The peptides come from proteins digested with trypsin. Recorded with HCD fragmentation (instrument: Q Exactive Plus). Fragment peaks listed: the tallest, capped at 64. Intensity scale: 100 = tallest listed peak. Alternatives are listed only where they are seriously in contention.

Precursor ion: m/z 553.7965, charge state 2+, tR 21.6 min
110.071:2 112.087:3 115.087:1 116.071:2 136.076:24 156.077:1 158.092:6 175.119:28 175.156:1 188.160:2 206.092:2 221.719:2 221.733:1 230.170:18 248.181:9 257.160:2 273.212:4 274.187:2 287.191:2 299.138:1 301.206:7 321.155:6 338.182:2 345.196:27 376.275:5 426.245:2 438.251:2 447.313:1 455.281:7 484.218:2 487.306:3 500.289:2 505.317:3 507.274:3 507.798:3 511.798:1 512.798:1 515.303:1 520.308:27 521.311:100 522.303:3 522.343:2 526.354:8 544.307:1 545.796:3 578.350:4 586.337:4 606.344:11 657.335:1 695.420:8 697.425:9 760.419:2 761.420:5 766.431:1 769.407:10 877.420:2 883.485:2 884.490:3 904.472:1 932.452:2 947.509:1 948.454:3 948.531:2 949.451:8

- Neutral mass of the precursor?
  That works out to 1105.578 Da: (m/z − 1.00728) × 2.

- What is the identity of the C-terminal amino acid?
  R, arginine.

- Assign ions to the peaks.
  112.087 imm(R-NH3); 136.076 imm(Y); 158.092 y1-NH3; 175.119 y1; 230.170 cleaved tag; 287.191 b1; 321.155 y2-NH3; 338.182 y2; 484.218 y3-NH3; 507.274 b3; 578.350 a4; 606.344 b4; 657.335 y5; 769.407 b5

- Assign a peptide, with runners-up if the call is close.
  (tmt)-GYGVYYR
ID confidence: 99%

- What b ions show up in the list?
  b1, b3, b4 and b5.

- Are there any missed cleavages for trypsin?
  The peptide contains none.